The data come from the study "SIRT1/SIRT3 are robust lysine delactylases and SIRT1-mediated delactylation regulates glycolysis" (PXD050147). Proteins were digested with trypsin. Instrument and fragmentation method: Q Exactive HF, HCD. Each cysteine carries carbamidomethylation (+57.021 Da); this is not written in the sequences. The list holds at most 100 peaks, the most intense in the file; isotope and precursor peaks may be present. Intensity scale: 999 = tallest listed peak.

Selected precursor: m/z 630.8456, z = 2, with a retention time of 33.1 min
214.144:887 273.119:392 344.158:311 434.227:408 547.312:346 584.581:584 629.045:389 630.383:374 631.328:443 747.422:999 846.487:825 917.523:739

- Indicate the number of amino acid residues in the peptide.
  The peptide is 12 residues long.

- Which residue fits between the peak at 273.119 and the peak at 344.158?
  The separation is 71.039, consistent with alanine (A) at residue mass 71.037.

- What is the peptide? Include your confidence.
  ASNAAVK[+72.0211]LAESK
Assignment confidence: fairly high, 90%

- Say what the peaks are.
  434.23 y4 | 547.31 y5 | 747.42 y6 | 846.49 y7 | 917.52 y8 | 273.12 b3 | 344.16 b4

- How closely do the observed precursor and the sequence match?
  Taking 630.8433 as the calculated m/z, the error equals +3.6 ppm.

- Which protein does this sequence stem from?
  Protein SCAF11 (SCAF11, Q99590), residues 1348 to 1359.